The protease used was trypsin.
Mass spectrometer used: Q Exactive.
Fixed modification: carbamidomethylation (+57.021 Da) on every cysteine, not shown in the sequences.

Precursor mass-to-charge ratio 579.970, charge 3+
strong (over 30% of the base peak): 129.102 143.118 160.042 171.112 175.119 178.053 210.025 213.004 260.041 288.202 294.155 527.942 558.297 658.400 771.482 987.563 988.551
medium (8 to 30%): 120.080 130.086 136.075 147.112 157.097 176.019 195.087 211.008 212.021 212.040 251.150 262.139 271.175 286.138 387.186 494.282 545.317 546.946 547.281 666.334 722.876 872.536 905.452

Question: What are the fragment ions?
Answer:
  147.112 y1
  262.139 y2
  905.452 y7
  558.297 y9^2
  666.334 y11^2
  722.876 y12^2
  527.942 y13^3
  546.946 y14^3
  157.097 b2
  294.155 b3
  130.086 y1-NH3
  129.102 a2
  547.281 y14^3+i

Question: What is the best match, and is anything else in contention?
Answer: VGHLSEPLMNRLEDK
Certainty: confident
Not ruled out: none